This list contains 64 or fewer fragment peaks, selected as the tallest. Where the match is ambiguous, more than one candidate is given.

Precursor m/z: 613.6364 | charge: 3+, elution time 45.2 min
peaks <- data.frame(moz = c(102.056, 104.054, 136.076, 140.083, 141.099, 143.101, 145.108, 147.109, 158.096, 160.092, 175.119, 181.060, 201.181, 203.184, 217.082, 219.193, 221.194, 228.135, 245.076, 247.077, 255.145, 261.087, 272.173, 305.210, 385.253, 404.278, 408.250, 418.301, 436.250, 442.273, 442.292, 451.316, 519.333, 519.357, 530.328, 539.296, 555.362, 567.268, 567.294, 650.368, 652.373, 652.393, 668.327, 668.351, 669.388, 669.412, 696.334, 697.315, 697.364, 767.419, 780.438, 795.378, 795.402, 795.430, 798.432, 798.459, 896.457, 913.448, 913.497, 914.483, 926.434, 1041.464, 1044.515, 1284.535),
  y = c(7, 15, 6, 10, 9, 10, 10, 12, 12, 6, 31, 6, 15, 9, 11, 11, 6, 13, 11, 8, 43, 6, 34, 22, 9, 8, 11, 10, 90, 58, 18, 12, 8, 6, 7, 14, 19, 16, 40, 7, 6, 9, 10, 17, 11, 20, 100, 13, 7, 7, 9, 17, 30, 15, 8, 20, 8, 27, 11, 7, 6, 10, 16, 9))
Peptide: (+304.21)-MMEVMDENLGLPR (very strong)
Share of listed intensity explained: 66%; Backbone bonds with an ion: 12 of 12; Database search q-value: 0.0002; Taxon: Arachis hypogaea; Measured neutral mass: 1837.887 Da
Annotation: 104.054: M immonium | 158.096: y1-NH3 | 175.119: y1 | 217.082: int. DE-CO | 228.135: int. NL | 245.076: int. DE | 255.145: y2-NH3 | 272.173: y2 | 305.210: tag ion | 385.253: y3 | 408.250: a1 | 436.250: b1 | 442.273: y4 | 539.296: a2 | 555.362: y5 | 567.294: b2 | 652.373: y6-NH3 | 668.351: a3 | 669.412: y6 | 696.334: b3 | 780.438: y7-H2O | 795.402: b4 | 798.459: y7 | 896.457: y8-NH3 | 926.434: b5 | 1041.464: b6 | 1044.515: y9 | 1284.535: b8

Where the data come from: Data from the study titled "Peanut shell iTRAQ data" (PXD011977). Organism: Arachis hypogaea. Conditions of this sample: run type: fraction series; material: shell; extract: high-pH reversed-phase peptide fraction; itraq channels: mixed treatment conditions. Protease for the digest: trypsin. The spectra were recorded on TripleTOF 5600.